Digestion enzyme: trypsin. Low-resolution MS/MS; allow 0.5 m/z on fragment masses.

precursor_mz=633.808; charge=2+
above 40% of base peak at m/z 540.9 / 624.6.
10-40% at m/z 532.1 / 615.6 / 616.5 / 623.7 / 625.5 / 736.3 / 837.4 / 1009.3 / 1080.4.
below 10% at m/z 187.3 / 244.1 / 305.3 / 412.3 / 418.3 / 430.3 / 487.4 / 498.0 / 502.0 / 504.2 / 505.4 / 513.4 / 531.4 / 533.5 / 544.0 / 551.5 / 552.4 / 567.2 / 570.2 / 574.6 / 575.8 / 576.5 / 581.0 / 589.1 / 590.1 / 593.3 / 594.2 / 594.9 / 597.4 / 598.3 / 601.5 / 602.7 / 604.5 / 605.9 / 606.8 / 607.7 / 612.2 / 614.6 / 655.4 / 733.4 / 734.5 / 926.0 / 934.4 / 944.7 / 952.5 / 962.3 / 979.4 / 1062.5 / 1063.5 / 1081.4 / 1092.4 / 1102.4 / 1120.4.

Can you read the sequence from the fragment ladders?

Precursor record: m/z 633.808 | charge 2+ | neutral mass 1265.601 Da.

y ions in order from the C-terminus, measured from water plus a proton (19.018):
y 305.3: +286.3 = a gap (residues unknown)
y 418.3: +113.0 = L/I
y 505.4: +87.1 = S
y 576.5: +71.1 = A
y 736.3: +159.8 = C(+57.02)
y 837.4: +101.1 = T
y 952.5: +115.1 = D
y 1009.3: +56.8 = G
y 1080.4: +71.1 = A
From the final y ion to the full peptide (MH+): 186.2 = a mass that would fit W, or A + D, or E + G, or S + V

b series, N-terminal end first, starting from the mass of a proton (1.007):
b 187.3: +186.3 = a mass that would fit W, or A + D, or E + G, or S + V
b 430.3: +243.0 = a mass that would fit D + K/Q, or E + N, or G + W, or R + S
b 531.4: +101.1 = T
b 1120.4: +589.0 = a gap (residues unknown)
Between the last b ion and the whole peptide (MH+ - H2O): 128.2 = K/Q

The complement of y 305.3 lies 158.1 from b 1120.4: a mass that would fit A + S, or G + T

Combined: <186.3>AGDTC[+57.0215]ASL<158.1>(K/Q). These steps give only the mass of each gap. Leu and Ile weigh the same, so both are written L.

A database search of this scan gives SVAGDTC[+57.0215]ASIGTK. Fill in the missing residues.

186.3 Da is SV, whose residues add up to 186.100.
158.1 Da is GT, whose residues add up to 158.069.
Its calculated mass is 1265.592 Da, and the precursor gives 1265.601.

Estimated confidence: confident
Assigned peaks: 187.3 -> b2 | 305.3 -> y3 | 412.3 -> b5-H2O | 418.3 -> y4 | 430.3 -> b5 | 487.4 -> y5-H2O | 505.4 -> y5 | 531.4 -> b6 | 532.1 -> y11-H2O²⁺ | 540.9 -> y11²⁺ | 576.5 -> y6 | 624.6 -> precursor-H2O²⁺ | 736.3 -> y7 | 837.4 -> y8 | 952.5 -> y9 | 1009.3 -> y10 | 1062.5 -> y11-H2O | 1080.4 -> y11 | 1081.4 -> y11+i | 1102.4 -> b12-H2O | 1120.4 -> b12